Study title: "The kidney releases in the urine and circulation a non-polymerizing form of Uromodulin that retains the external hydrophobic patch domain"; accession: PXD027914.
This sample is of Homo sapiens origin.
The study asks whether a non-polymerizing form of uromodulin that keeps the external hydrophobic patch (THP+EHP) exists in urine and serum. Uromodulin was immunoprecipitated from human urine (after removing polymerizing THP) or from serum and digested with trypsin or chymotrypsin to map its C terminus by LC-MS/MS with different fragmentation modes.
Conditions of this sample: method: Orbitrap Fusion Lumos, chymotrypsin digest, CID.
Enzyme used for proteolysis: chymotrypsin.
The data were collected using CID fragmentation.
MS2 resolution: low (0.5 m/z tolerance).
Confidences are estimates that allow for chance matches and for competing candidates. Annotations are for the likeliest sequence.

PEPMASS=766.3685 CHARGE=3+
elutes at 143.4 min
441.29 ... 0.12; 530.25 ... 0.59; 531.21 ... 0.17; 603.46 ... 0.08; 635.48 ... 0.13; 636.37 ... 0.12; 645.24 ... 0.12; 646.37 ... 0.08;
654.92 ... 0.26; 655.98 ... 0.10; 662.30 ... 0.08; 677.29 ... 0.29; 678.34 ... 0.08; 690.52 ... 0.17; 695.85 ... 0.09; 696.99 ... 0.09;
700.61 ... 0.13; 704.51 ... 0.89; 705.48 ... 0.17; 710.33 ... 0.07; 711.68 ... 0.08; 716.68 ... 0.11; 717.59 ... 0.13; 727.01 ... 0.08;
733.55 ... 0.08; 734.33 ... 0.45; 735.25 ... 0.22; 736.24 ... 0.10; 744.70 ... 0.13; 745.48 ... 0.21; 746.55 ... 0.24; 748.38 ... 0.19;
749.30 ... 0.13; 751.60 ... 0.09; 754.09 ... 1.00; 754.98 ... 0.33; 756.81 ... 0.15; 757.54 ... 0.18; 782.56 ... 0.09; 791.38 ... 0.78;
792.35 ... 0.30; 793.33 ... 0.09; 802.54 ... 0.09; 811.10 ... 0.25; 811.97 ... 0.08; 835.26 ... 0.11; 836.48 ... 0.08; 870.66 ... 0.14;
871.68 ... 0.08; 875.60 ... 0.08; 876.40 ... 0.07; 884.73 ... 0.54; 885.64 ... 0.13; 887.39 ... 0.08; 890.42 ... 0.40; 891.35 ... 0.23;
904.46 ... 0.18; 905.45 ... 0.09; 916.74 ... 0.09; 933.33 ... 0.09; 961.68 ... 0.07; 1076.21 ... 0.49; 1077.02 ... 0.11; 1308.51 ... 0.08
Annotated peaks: 530.25 = y5; 677.29 = y6 +F; 734.33 = y7 +G; 890.42 = y9 +VG; 662.30 = b6; 904.46 = b8 +EI; 1308.51 = b11 +FQE; 654.92 = b11(2+); 704.51 = b12(2+) +V; 754.09 = b13(2+) +V; 782.56 = b14(2+) +G; 811.10 = b15(2+) +G; 884.73 = b16(2+) +F; 1076.21 = b20(2+); 645.24 = b6-NH3; 887.39 = b8-NH3; 875.60 = b16-H2O(2+); 791.38 = y8 or b7; 531.21 = y5+i; 678.34 = y6+i; 735.25 = y7+i; 891.35 = y9+i; 905.45 = b8+i
Sequence: GFNTNQEIFQEVVGGFPSQAQ
Estimated probability: 90%
Elemental formula: C102H149N27O34
Precursor error: +3.3 ppm
Share of listed intensity explained: 59%
Bonds covered: 9 of 20
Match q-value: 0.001
Protein match: Cholesteryl ester transfer protein (CETP, P11597)
Protein positions: 317-337
Organism: Homo sapiens
Order not fixed by the main ion series: G1-Q6, E7-I8, F9-E11, P17-A20